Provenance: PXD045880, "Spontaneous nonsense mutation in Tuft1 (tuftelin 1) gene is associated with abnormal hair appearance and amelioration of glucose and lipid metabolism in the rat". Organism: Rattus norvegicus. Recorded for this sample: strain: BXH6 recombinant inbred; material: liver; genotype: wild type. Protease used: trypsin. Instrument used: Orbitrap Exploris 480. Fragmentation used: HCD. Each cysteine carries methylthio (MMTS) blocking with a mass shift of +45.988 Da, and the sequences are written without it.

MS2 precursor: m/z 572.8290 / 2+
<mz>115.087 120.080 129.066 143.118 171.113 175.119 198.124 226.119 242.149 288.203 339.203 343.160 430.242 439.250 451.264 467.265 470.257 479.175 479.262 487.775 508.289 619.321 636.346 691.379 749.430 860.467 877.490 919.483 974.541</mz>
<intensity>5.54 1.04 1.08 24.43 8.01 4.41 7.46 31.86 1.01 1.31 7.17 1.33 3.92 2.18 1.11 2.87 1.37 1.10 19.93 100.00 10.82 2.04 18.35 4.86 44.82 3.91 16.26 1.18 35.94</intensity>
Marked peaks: 143.118 is a2+ | 171.113 is b2+ | 175.119 is y1+ | 198.124 is int. PQ-CO | 226.119 is int. PQ | 242.149 is int. QL | 288.203 is y2+ | 339.203 is int. PQL | 439.250 is y7++ | 451.264 is y3+ | 479.262 is y8-NH3++ | 487.775 is y8++ | 508.289 is y4+ | 619.321 is y5-NH3+ | 636.346 is y5+ | 749.430 is y6+ | 860.467 is y7-NH3+ | 877.490 is y7+ | 974.541 is y8+
Candidates, best first:
#1 AVPQLQGYLR [very high, 99%]
Modifications: none | Molecular formula: C52H85N15O14 | Calculated mass: 1143.6400 Da | Error: +3.0 ppm | Precursor neutral mass: 1143.643 Da | Stretches of unproven order: A1-V2